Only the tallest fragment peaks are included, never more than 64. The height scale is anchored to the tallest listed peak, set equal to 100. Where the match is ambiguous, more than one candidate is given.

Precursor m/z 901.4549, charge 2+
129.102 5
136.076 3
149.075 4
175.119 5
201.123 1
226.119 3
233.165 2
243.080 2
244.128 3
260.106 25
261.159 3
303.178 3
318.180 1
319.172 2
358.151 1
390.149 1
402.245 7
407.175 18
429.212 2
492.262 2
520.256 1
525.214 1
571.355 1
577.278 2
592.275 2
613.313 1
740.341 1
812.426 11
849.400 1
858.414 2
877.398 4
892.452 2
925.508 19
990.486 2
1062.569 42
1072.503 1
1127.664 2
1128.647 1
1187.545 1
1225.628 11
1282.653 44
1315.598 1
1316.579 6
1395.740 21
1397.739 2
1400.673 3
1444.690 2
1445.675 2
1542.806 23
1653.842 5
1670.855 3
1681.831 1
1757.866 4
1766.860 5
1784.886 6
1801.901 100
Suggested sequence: MQFLGYHLN[-17.0265]IAEVGAR
Certainty: 0.70
Runners-up: something unlisted (0.30)
Observed mass: 1800.895 Da
Fragment matches:
y1: 175.119
y3: 303.178
y4: 402.245
y8: 812.426
y9: 925.508
y10: 1062.569
y11: 1225.628
y11^2: 613.313
y12: 1282.653
y13: 1395.740
y14: 1542.806
y15: 1670.855
b2: 260.106
b3: 407.175
b4: 520.256
b5: 577.278
b6: 740.341
b7: 877.398
b8: 990.486
b12: 1400.673
y15-17: 1653.842
b2-17: 243.080
b3-17: 390.149
a4: 492.262
precursor-18^2: 892.452
precursor: 1801.901
FL-28 internal: 233.165
FL internal: 261.159
FLG internal: 318.180
GYH internal: 358.151
immonium Y: 136.076

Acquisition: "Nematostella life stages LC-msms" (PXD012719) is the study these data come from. Sample from Nematostella vectensis. The enzyme used for digestion was trypsin. These spectra were measured on Q Exactive. Fragments with a clear isotope pattern were recalculated as singly charged ions.